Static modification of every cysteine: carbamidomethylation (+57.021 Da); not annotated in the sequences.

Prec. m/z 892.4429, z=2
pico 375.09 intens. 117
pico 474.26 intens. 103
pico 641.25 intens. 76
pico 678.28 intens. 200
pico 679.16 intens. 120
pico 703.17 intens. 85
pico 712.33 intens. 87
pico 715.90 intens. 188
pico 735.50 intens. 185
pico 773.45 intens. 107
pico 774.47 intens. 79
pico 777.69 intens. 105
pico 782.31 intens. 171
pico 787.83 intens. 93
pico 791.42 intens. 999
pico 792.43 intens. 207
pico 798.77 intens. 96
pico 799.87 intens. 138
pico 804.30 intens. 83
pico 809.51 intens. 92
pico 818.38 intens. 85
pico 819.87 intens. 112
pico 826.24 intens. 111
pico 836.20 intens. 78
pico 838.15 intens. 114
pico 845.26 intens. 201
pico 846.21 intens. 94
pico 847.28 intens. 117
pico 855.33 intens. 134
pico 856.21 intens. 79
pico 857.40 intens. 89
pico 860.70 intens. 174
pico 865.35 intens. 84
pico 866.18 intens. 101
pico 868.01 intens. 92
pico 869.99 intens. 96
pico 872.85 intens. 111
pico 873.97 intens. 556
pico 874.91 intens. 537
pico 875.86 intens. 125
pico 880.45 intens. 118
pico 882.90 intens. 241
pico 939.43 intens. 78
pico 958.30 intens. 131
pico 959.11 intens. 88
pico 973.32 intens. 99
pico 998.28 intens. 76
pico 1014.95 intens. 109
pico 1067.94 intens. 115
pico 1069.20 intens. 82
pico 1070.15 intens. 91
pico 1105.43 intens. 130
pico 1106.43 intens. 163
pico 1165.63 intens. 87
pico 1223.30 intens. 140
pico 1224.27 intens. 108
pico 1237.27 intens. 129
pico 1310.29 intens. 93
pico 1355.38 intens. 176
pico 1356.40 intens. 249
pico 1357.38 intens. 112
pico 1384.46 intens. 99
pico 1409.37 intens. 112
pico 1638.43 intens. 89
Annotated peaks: 375.09 = y3, 474.26 = y4, 845.26 = y8, 958.30 = y9, 1105.43 = y10, 791.42 = y14(2+), 679.16 = b6, 826.24 = b7, 939.43 = b8, 1409.37 = b13, 846.21 = y8 isotope, 959.11 = y9 isotope
Match: AMPTFMFIENGAVVEK (near certain, 99%)
Modified residues: none
Calculated mass: 1782.8685 Da
Error: +1.6 ppm
Explained intensity: 24%
Protein match: Thioredoxin domain-containing protein (KP509_02G027000, A0A8T2VBV0)
Residues: 79-94
Order not fixed by the main ion series: A1-M2, P3-M6, E9-A12, V14-K16

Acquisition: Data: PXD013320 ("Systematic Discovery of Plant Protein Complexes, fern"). The analysed material came from Ceratopteris richardii. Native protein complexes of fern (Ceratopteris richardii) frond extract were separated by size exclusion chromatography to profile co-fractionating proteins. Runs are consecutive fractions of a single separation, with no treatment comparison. The sample: run type: fraction series; material: frond extract; extract: native extract, size exclusion chromatography. The sample was digested using trypsin. Acquired on Orbitrap Fusion. Fragments were measured at unit resolution, so match them within 0.5 m/z.